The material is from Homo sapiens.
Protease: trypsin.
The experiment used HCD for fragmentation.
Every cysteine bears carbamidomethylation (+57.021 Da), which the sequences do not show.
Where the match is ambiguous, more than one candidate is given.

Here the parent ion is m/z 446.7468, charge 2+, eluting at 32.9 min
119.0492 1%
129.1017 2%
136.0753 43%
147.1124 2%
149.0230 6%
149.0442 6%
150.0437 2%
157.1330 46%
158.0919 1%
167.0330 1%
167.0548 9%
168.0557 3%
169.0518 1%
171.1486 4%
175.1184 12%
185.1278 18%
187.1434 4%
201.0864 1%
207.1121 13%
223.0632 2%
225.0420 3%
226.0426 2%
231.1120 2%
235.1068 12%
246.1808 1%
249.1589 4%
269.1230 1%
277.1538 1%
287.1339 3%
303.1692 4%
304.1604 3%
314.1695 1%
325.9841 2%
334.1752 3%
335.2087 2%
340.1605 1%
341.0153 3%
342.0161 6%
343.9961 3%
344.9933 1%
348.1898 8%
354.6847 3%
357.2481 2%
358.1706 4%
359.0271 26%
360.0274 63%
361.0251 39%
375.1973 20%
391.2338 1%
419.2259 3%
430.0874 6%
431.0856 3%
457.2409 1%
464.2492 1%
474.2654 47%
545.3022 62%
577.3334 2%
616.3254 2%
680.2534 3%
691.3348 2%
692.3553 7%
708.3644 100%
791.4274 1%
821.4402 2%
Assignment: ALYAVAQ[+0.9840]R [high, 99%]
Mods: deamidation on Q7
Molecular formula: C40H65N11O12
Calculated mass: 891.4814 Da
Share of listed intensity explained: 64%
Backbone bonds with an ion: 6 of 7
Source protein: F-box only protein 17 (FBXO17, Q96EF6)
Taxon: Homo sapiens
Stretches of unproven order: A1-L2
Explained peaks: 708.36 is y_6, 545.30 is y_5, 474.27 is y_4, 157.13 is a_2, 136.08 is immonium Y, 375.20 is y_3, 185.13 is b_2, 207.11 is internal YA-CO, 235.11 is internal YA, 175.12 is y_1, 348.19 is b_3, 358.17 is y_3-NH3, 249.16 is internal LY-CO, 304.16 is y_2, 334.18 is internal YAV, 354.68 is y_6^2, 419.23 is b_4, 287.13 is y_2-NH3, 691.33 is y_6-NH3, 277.15 is internal LY, 201.09 is internal AQ[+0.9840], 457.24 is y_4-NH3, 158.09 is y_1-NH3, 391.23 is a_4